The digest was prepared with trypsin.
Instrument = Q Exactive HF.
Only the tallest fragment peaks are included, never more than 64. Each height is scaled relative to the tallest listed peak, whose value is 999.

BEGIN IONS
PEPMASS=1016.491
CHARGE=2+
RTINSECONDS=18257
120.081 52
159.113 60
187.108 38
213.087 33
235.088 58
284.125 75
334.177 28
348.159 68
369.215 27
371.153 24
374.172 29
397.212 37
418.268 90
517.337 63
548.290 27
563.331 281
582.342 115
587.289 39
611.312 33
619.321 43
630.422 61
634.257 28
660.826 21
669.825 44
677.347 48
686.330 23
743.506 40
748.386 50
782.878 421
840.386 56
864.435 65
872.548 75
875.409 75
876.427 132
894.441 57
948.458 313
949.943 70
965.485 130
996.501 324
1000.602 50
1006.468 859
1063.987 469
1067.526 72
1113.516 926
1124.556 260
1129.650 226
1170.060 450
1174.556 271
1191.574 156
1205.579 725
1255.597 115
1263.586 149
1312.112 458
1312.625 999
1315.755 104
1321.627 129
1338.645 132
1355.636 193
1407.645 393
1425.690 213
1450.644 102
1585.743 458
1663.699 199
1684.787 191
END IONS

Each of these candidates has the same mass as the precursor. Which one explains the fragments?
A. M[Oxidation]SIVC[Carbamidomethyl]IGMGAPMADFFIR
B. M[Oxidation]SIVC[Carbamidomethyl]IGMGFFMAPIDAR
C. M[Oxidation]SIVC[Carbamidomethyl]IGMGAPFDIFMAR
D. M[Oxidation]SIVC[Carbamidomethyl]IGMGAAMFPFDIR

(A)

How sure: good
Labelled peaks: 582.342 = y(4), 996.501 = y(8), 1067.526 = y(9), 1124.556 = y(10), 1255.597 = y(11), 1312.625 = y(12), 1425.690 = y(13), 1585.743 = y(14), 1684.787 = y(15), 348.159 = b(3), 1450.644 = b(14), 120.081 = immonium F
Probably co-isolated: QFAPIHAEAPEFMEMSVEQEILVTGIK, charge 3, m/z 1015.51; its peaks: 418.268 = y(4), 517.337 = y(5), 630.422 = y(6), 743.506 = y(7), 872.548 = y(8), 965.485 = b(9), 1000.602 = y(9), 1129.650 = y(10), 1191.574 = b(11), 1315.755 = y(12), 1338.645 = b(12)